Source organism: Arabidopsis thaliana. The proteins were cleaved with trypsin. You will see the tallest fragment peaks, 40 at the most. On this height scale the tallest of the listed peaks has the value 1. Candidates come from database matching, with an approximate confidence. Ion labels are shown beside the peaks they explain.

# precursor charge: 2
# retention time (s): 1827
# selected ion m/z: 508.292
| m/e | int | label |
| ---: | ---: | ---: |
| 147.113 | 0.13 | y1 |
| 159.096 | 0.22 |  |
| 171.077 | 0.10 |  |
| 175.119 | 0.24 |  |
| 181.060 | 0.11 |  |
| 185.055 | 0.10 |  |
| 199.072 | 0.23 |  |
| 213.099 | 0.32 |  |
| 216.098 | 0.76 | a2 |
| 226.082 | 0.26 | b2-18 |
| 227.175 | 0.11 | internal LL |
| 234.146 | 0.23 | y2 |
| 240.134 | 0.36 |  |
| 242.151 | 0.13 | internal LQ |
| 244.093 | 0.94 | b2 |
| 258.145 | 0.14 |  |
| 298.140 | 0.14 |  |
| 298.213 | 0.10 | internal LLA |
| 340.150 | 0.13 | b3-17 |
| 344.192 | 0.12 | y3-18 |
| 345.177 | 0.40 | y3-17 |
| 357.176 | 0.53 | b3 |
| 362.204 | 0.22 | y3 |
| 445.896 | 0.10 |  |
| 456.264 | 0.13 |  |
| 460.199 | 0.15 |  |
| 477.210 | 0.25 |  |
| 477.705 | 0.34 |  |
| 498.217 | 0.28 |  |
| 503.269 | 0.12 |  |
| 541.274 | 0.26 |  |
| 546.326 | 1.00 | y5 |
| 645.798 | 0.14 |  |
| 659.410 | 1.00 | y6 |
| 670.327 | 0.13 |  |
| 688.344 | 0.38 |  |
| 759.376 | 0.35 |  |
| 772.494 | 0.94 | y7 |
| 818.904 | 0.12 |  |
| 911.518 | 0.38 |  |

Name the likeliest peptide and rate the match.
NELLALQSK, 0.99

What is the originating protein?
Ribosomal RNA-processing 7 protein (RRP7, A0A1P8BGF0), residues 297 to 305; number of other genes with the same peptide: 2.

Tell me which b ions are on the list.
b2 and b3.

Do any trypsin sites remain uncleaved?
None were missed.